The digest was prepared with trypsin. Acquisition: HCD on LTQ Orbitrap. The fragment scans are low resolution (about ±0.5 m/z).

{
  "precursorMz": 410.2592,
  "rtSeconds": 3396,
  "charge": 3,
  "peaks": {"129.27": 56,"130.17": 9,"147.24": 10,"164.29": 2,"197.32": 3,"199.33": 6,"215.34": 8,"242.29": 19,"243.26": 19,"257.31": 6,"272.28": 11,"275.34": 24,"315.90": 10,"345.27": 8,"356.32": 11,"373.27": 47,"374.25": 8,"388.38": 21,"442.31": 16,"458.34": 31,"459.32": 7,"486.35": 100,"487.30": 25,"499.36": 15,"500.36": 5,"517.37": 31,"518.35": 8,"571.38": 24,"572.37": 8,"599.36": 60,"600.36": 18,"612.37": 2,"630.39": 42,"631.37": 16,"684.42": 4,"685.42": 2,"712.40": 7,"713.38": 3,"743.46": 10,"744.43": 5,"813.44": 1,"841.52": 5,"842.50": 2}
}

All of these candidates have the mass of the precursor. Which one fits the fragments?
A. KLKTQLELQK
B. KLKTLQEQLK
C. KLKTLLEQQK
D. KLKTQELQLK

It's A: KLKTQLELQK.

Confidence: very strong
Fragment matches:
y1-H2O 129.27
y1 147.24
b2 242.29
y2-H2O 257.31
y2 275.34
y5 2+ 315.90
y3 388.38
y4-H2O 499.36
y4 517.37
y4 M+1 518.35
b5 599.36
b5 M+1 600.36
y5 630.39
y5 M+1 631.37
b7 841.52
b7 M+1 842.50